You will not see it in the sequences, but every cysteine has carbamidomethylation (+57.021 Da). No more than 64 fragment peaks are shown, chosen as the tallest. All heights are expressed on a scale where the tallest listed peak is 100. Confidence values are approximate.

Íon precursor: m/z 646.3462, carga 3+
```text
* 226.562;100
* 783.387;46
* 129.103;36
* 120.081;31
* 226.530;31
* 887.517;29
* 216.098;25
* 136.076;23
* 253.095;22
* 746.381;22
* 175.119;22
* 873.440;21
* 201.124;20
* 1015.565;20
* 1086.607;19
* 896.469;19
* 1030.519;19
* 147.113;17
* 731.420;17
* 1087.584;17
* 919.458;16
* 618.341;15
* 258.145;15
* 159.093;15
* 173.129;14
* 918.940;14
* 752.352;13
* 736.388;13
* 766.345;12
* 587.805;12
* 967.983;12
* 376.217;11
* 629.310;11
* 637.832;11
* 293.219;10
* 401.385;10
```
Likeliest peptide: HDPTVTTVAQGVLEWKR
Probability correct: 99%
Elemental formula: C86H137N25O26
Calculated monoisotopic mass: 1936.0167 Da
Precursor mass error: +0.1 ppm
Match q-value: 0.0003
Stretches of unproven order: H1-D2, P3-T7, G11-V12, E14-K16
Explained peaks:
- Imm-W, 159.093
- y1, 175.119
- b2, 253.095
- y4, 618.341
- y5, 731.420
- b7, 752.352
- b16-NH3++, 873.440
- y7, 887.517
- y8, 1015.565
- y9, 1086.607

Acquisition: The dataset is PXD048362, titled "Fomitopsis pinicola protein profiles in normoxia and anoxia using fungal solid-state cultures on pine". Species sampled: Fomitopsis pinicola. The protein sample was treated with trypsin for digestion. The measurements were made on Orbitrap Exploris 480.